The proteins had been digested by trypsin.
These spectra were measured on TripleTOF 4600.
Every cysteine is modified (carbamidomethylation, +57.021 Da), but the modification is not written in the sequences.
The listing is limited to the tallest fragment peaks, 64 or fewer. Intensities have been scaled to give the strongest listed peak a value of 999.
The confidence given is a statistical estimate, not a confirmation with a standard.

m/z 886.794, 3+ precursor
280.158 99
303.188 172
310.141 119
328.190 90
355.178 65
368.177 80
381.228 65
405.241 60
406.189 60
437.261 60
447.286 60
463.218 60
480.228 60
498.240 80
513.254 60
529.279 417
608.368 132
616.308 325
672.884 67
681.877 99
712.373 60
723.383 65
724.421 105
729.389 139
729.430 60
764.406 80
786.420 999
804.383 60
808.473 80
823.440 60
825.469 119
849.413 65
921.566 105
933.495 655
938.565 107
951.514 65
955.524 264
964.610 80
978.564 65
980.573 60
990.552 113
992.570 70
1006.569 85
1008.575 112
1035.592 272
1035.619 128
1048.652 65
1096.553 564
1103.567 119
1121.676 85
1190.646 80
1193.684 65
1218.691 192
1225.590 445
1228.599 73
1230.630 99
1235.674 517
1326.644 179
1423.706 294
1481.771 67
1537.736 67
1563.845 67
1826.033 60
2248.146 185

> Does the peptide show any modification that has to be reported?
No modification to report.

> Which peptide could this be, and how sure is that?
- EAPLSSRPLGLNPTEYFGLSPEQR [0.99]

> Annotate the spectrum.
y7 = 786.420, y8 = 933.495, y9 = 1096.553, b12 = 1235.674, y10 = 1225.590, y4 = 529.279, y5 = 616.308, y12 = 1423.706, y20 = 2248.146, y11 = 1326.644, y6 = 729.389, b10-H2O = 990.552, y13 = 1537.736, b7-H2O = 723.383, b9 = 951.514, y6-NH3 = 712.373

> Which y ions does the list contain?
y4, y5, y6, y7, y8, y9, y10, y11, y12, y13 and y20.

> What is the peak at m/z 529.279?
The peak at m/z 529.279 comes from y4, that is, the last 4 residues (PEQR), charge 1+.

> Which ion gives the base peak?
Peak m/z 786.420 -> y7: the last 7 residues (GLSPEQR), charge 1+.

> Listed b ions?
b9 and b12.